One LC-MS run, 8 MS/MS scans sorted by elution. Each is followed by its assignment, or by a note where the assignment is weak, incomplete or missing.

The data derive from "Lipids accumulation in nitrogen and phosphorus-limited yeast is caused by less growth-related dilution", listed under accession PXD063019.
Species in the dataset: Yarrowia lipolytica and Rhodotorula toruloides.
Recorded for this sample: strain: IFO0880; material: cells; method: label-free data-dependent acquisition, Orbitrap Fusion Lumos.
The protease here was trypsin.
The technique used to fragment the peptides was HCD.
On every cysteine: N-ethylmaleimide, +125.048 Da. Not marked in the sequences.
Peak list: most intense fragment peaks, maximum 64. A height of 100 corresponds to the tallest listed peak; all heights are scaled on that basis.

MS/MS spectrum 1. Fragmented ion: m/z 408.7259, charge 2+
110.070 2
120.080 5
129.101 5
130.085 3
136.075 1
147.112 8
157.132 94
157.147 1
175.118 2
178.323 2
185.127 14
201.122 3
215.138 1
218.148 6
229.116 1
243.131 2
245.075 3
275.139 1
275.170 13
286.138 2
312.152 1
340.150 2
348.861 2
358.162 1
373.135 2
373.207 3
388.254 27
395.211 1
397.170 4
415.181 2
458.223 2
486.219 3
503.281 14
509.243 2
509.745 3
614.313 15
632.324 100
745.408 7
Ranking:
* AIEDLGAK (60%)
* ALEDLGAK (35%)
Leucine and isoleucine cannot be told apart here.
Peak assignments (best match):
y1-H2O	129.101
y1-NH3	130.085
y1	147.112
a2	157.132
b2	185.127
y2-NH3	201.122
IE-CO internal	215.138
y2	218.148
DL internal	229.116
IE internal	243.131
ED internal	245.075
y3	275.170
DLG internal	286.138
IED-H2O internal	340.150
IED internal	358.162
y7^2	373.207
y4	388.254
EDLG internal	415.181
y5	503.281
y6-H2O	614.313
y6	632.324
y7	745.408

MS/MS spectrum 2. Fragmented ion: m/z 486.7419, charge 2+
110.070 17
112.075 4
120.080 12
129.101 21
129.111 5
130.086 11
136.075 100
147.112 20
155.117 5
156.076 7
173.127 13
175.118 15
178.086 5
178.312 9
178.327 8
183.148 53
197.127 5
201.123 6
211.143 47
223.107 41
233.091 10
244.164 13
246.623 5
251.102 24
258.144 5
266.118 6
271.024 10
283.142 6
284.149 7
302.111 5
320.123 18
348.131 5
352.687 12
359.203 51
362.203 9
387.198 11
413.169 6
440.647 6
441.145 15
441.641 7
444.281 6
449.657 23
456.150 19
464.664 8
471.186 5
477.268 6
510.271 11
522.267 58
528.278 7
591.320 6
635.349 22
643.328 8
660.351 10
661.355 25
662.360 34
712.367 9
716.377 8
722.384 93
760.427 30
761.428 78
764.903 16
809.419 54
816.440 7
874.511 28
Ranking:
* YSSLYPSR (98%)
Peak assignments:
imm. Y	136.075
SL-CO internal	173.127
y1	175.118
SL internal	201.123
a2	223.107
b2-H2O	233.091
b2	251.102
b3-H2O	320.123
y6-H2O^2	352.687
y3	359.203
y4	522.267
y5	635.349
y6	722.384
y7	809.419

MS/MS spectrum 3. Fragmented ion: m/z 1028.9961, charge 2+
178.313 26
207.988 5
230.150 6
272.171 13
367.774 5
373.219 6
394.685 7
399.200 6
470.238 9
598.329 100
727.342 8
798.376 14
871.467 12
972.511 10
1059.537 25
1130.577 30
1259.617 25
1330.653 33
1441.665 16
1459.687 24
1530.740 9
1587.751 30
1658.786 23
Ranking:
* GAAAQAGAEAEASTSSVPQTPR (50%)
* AAAGQAGAEAEASTSSVPQTPR (40%)
More than one sequence is compatible with the scan.
Peak assignments (best match):
y2	272.171
y3	373.219
b5	399.200
b6	470.238
y5	598.329
b9	727.342
b10	798.376
y8	871.467
y9	972.511
y10	1059.537
y11	1130.577
y12	1259.617
y13	1330.653
b17-H2O	1441.665
b17	1459.687
y15	1530.740
y16	1587.751
y17	1658.786

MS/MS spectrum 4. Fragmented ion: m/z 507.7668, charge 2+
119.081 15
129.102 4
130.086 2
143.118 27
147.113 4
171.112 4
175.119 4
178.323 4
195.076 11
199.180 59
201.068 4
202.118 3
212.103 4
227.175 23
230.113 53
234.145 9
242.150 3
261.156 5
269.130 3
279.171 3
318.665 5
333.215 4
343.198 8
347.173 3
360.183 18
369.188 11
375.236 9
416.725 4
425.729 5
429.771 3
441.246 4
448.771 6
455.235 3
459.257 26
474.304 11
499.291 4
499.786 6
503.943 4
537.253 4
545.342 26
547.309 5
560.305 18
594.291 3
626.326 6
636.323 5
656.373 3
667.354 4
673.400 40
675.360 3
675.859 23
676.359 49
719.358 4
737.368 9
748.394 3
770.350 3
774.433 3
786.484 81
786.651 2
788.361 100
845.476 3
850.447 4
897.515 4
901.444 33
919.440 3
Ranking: unknown

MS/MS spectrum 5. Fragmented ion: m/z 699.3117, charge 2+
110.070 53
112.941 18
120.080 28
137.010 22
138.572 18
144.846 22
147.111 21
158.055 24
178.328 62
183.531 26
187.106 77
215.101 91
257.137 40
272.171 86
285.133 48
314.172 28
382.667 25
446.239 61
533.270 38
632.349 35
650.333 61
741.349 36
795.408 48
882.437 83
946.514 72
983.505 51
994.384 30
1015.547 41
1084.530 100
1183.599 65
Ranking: no confident match
A peptide near this m/z would explain some peaks: DVVTTSYVSPAMK (2+, m/z 699.35): y1 147.111, b2 215.101, b3 314.172, y7 795.408, y8 882.437, y10 1084.530, y11 1183.599

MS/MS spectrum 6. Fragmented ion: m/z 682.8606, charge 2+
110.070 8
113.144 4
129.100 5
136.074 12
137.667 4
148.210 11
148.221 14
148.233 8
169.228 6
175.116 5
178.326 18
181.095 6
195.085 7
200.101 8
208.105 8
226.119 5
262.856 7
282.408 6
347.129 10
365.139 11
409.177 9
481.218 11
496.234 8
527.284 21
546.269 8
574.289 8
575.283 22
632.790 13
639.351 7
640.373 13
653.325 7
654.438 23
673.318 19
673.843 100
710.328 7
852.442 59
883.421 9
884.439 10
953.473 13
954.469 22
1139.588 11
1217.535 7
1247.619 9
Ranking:
* QPSSLPDIPSPAR (90%)
Peak assignments:
y1	175.116
b2-H2O	208.105
b2	226.119
b5-NH3	496.234
y5	527.284
y6	640.373
precursor-H2O^2	673.843
y8	852.442
y11	1139.588

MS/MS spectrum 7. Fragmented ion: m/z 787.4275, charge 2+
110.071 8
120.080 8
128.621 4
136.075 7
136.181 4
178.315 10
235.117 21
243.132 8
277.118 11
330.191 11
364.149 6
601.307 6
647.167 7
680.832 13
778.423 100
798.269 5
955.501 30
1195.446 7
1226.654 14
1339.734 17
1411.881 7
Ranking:
* HPLSLAPSAVPPMTR (90%)
Peak assignments:
imm. H	110.071
b2	235.117
b3-H2O	330.191
y5	601.307
precursor-H2O^2	778.423
y9	955.501
y12	1226.654
y13	1339.734

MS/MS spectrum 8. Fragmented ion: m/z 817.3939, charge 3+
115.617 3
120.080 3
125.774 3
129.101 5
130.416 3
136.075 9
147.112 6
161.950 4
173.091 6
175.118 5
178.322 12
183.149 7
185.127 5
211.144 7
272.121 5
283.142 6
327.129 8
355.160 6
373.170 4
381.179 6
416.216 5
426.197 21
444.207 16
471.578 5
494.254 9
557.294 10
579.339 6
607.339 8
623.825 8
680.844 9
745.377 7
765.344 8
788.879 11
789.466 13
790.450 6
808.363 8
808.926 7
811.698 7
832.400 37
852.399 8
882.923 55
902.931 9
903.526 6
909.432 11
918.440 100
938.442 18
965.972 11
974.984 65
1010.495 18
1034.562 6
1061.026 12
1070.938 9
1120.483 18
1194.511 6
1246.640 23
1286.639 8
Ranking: none found